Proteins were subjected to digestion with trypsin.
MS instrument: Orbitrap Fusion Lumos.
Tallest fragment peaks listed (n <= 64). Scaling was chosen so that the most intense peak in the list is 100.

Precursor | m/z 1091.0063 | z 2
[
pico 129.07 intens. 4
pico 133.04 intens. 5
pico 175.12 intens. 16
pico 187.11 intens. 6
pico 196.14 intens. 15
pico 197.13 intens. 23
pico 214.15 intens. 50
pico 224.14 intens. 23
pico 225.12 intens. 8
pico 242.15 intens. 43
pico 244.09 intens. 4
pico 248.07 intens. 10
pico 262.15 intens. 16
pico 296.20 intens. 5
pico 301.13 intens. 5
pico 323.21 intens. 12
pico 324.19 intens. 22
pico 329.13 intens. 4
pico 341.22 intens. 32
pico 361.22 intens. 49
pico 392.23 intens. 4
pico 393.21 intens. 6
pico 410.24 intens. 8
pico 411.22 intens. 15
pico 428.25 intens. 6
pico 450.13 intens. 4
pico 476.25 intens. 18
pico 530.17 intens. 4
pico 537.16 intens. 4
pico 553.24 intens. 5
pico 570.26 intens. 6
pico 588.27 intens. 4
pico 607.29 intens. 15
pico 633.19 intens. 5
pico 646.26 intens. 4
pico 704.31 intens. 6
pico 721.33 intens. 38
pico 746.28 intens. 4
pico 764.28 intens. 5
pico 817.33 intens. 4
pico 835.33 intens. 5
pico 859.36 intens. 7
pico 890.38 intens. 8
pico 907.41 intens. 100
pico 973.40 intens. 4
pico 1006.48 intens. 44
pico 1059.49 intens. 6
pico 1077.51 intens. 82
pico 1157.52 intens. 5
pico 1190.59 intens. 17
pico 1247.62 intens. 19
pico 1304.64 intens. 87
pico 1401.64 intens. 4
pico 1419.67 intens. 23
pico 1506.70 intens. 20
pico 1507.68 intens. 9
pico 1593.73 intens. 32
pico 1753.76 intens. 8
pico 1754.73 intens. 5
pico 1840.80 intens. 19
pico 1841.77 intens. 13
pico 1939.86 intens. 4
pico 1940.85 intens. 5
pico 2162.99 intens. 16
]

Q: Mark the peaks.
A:
imm C(cam) 133.04
y1 175.12
VS internal 187.11
a2 214.15
b2-H2O 224.14
b2-NH3 225.12
b2 242.15
SC(+57.02) internal 248.07
y2 262.15
WN internal 301.13
b3-H2O 323.21
b3-NH3 324.19
b3 341.22
y3 361.22
b4-H2O 410.24
b4-NH3 411.22
b4 428.25
C(+57.02)SSD internal 450.13
y4 476.25
y5 607.29
y6 721.33
b8-H2O 859.36
y7-NH3 890.38
y7 907.41
b10-H2O 973.40
y8 1006.48
y9 1077.51
b12-H2O 1157.52
y10 1190.59
y11 1247.62
y12 1304.64
y13 1419.67
y14 1506.70
y15 1593.73
y16 1753.76
y17 1840.80
y18 1939.86
y18 13C 1940.85

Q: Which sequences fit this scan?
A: QLVSC(+57.02)SSDGGIAVWNMDVSR
Match confidence: very strong, 99%
Competing matches: none

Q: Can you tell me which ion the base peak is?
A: At m/z 907.41: y7, corresponding to the last 7 residues (WNMDVSR), charge 1+.

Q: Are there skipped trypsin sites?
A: The peptide contains none.

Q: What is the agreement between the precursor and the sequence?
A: The error is -0.5 ppm relative to the theoretical m/z of 1091.0068.